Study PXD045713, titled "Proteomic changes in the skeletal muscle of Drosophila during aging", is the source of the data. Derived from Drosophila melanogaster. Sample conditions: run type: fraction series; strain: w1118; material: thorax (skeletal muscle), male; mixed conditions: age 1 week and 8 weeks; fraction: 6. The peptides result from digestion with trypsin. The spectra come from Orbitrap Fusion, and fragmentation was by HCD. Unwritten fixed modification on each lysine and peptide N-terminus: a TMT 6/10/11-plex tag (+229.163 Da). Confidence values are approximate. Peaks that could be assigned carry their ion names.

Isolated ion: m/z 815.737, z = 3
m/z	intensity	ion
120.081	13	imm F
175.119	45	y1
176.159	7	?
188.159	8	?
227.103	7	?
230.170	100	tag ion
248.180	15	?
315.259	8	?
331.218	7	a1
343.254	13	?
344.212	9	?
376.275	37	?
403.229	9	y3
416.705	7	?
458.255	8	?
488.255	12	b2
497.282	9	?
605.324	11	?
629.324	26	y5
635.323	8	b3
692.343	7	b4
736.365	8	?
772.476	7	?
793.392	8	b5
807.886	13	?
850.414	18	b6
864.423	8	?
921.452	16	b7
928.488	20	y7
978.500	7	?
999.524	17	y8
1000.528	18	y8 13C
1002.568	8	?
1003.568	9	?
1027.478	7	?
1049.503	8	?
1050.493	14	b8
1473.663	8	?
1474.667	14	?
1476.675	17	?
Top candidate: EEFGTGAEATSHALWPEIDR, high
Chemical formula: C105[13C]4H162N27[15N]O36; Monoisotopic mass: 2444.1811 Da; Bond coverage: 12 of 19; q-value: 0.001; Taxon: Drosophila melanogaster; Neutral mass: 2444.189 Da; Order taken from the database: E1-E2, A9-H12, L14-W15, P16-E17, I18-D19